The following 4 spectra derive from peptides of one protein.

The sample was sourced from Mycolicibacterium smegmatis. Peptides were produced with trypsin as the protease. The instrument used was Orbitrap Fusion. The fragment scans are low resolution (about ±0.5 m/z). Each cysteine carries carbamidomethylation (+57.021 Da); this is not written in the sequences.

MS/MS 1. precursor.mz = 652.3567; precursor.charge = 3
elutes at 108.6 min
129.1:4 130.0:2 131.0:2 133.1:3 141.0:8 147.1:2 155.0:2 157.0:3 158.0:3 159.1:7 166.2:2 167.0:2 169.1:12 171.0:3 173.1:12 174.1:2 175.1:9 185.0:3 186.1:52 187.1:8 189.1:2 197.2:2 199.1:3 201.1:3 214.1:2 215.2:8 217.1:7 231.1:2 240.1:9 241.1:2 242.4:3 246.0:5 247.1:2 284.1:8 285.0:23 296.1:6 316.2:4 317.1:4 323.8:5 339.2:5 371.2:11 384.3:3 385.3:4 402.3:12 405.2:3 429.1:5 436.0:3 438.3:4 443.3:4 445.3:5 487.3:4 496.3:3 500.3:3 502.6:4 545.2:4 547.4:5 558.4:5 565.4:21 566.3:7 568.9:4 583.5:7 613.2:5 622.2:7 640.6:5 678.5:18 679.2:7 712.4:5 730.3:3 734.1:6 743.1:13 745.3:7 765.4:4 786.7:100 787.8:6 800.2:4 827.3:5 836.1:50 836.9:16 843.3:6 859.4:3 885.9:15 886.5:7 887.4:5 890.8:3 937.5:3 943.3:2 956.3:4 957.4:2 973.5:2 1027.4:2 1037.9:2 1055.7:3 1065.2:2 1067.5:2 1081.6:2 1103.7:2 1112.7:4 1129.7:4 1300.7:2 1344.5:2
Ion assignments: {"b2-NH3+": 169.1, "y1+": 175.1, "b2+": 186.1, "y2+": 246.0, "b3+": 285.0, "y10-H2O+++": 371.2, "y3-NH3+": 385.3, "y3+": 402.3, "y4-NH3+": 500.3, "y10++": 565.4, "y12++": 678.5, "y13++": 743.1, "y6+": 745.3, "y14++": 786.7, "y15++": 836.1, "y16++": 885.9, "y8+": 973.5, "y10+": 1129.7}
Assignment: ANVVSELLGVLDDLDRAR
Assignment confidence: very strong, 99%

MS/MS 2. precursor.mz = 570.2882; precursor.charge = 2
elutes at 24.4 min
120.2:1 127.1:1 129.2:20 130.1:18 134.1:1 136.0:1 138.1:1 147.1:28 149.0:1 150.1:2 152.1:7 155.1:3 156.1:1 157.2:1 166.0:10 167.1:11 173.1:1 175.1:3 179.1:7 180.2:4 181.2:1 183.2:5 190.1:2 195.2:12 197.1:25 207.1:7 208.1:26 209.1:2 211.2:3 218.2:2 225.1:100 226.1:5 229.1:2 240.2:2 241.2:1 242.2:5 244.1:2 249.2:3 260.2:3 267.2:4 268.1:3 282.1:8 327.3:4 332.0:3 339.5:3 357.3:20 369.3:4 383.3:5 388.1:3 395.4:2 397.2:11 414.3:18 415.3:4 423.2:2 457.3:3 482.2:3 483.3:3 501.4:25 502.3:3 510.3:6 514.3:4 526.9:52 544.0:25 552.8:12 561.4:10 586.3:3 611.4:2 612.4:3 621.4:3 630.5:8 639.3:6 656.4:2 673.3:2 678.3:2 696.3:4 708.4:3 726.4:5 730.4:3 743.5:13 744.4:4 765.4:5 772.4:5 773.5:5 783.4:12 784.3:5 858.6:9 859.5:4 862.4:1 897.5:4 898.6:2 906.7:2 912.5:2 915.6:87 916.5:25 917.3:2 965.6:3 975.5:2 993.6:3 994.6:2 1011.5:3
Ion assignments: {"y1-H2O+": 129.2, "y1+": 147.1, "a2+": 197.1, "b2-H2O+": 207.1, "b2-NH3+": 208.1, "b2+": 225.1, "y2+": 260.2, "b3+": 282.1, "y3+": 357.3, "b4+": 397.2, "y4+": 414.3, "y4+ isotope": 415.3, "y5-H2O+": 483.3, "y5+": 501.4, "y5+ isotope": 502.3, "b5+": 510.3, "y10++": 526.9, "precursor-H2O++": 561.4, "a6+": 611.4, "y6-H2O+": 612.4, "b6-H2O+": 621.4, "y6+": 630.5, "b6+": 639.3, "b7-H2O+": 708.4, "y7+": 743.5, "y7+ isotope": 744.4, "b8-H2O+": 765.4, "b8+": 783.4, "b8+ isotope": 784.3, "y8+": 858.6, "y8+ isotope": 859.5, "y9-H2O+": 897.5, "y9+": 915.6, "y9+ isotope": 916.5, "b10+": 993.6, "b10+ isotope": 994.6}
Assignment: SHGDLESGPLK
Assignment confidence: very strong, 99%

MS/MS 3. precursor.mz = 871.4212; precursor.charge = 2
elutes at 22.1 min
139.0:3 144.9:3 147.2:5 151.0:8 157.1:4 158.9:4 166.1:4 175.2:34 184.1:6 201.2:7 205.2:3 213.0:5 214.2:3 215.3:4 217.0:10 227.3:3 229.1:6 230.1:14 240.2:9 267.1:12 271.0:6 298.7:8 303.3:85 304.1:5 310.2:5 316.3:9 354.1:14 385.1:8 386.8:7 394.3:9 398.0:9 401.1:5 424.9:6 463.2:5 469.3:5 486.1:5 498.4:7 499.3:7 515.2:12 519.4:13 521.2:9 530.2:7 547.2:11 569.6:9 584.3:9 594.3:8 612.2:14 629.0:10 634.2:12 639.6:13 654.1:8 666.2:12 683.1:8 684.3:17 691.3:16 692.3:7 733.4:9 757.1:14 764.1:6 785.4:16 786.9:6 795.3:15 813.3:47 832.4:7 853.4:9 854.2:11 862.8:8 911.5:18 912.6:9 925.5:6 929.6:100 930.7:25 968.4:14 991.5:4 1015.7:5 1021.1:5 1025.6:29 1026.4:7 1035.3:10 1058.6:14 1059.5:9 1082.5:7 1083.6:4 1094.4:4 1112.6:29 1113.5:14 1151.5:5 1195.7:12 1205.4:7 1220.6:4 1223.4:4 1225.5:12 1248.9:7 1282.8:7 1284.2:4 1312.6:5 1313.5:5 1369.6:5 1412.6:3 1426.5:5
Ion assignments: {"y1+": 175.2, "b2+": 230.1, "y2+": 303.3, "y4+": 519.4, "b5-NH3+": 530.2, "b5+": 547.2, "b6+": 684.3, "y6+": 733.4, "y13++": 757.1, "a7+": 785.4, "b7-H2O+": 795.3, "b7+": 813.3, "precursor-H2O++": 862.8, "y8+": 929.6, "y8+ isotope": 930.7, "b9-H2O+": 991.5, "y9+": 1058.6, "y9+ isotope": 1059.5, "a10+": 1082.5, "y10+": 1195.7, "y11+": 1282.8}
Assignment: TQDDSHEPVTITDKR
Assignment confidence: very strong, 99%

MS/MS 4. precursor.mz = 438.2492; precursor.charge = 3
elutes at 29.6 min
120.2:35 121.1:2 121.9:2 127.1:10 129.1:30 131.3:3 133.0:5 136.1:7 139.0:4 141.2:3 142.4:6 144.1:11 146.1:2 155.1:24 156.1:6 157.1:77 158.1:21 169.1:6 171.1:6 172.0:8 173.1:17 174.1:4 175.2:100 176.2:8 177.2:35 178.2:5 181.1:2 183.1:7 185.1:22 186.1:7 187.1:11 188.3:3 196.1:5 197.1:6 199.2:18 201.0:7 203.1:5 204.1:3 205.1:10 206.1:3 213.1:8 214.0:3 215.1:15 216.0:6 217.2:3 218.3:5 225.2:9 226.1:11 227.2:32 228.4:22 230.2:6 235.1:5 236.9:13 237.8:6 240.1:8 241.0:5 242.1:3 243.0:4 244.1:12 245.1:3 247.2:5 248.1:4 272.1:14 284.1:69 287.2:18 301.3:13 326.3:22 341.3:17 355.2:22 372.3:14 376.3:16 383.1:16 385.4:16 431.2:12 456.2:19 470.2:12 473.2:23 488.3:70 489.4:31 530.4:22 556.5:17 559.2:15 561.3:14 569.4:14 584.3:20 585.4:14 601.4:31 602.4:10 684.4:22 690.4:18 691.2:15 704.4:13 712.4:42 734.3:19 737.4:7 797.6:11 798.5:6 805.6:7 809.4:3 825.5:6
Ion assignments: {"a2+ or y1-H2O+": 157.1, "y1+": 175.2, "b2+": 185.1, "y2-NH3+": 287.2, "y5++": 301.3, "b3+": 341.3, "b4+": 456.2, "y4+": 488.3, "y4+ isotope": 489.4, "b5+": 584.3, "y5+": 601.4, "y5+ isotope": 602.4, "b6+": 712.4, "b7+": 825.5}
Assignment: ALRDQQLIAER
Assignment confidence: very strong, 99%

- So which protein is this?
  Protein GrpE (grpE, A0QQC9).

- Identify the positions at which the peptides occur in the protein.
  TQDDSHEPVTITDKR (2-16), ALRDQQLIAER (72-82), ANVVSELLGVLDDLDRAR (85-102), SHGDLESGPLK (103-113).

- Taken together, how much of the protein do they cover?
  Coverage = 55/216 residues = 25%.